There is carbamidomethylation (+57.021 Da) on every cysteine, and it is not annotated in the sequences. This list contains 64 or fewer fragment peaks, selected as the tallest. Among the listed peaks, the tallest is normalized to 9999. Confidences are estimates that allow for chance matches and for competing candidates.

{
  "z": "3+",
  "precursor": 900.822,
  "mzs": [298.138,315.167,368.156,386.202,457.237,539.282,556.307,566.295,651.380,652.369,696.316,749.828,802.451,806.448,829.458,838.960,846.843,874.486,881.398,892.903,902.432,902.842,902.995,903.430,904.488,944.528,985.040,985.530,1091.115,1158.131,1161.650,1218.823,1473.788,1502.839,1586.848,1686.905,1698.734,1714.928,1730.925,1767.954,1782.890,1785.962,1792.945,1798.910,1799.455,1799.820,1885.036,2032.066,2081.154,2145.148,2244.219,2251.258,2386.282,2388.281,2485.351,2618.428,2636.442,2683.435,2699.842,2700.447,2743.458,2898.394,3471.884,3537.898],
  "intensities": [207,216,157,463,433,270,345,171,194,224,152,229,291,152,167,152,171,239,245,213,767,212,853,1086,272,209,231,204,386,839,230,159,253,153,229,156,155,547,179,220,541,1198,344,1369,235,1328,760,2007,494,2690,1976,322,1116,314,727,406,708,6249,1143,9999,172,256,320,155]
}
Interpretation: QSVAAVLM(ox)VAQLTQRPVHICHVAR - 90%
Modified residues: oxidation on M8
Chemical formula: C116H198N38O32S2
Explained intensity: 55%
Cleavages seen: 11 of 23
Species: Mus musculus
Neutral mass: 2699.444 Da
Order taken from the database: Q1-S2, T13-R24
Ion assignments: b3-NH3 (298.138), b3 (315.167), b4 (386.202), b5 (457.237), b6-NH3 (539.282), b6 (556.307), b7-H2O (651.380), b7-NH3 (652.369), y20 2+ (1158.131), y12 (1473.788), y13 (1586.848), y14 (1714.928), y15-H2O (1767.954), y15 (1785.962), y16 (1885.036), y17 (2032.066), y18-CH4SO (2081.154), y18 (2145.148), y19 (2244.219), y20-CH4SO (2251.258), y21 (2386.282), y22 (2485.351), p (2700.447)

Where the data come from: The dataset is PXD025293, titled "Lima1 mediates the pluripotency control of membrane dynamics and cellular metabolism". The sample originates from Mus musculus. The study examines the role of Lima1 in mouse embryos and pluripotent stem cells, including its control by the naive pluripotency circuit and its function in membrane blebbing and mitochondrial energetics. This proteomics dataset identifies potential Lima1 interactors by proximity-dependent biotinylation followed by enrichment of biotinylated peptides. Sample conditions: treatment: proximity-dependent biotinylation of Lima1 interactors; extract: anti-biotin antibody enrichment of biotinylated peptides. Protease for the digest: trypsin. Recorded on timsTOF Pro. The peak lists were processed by MaxQuant, which moves fragments of known charge to their 1+ m/z.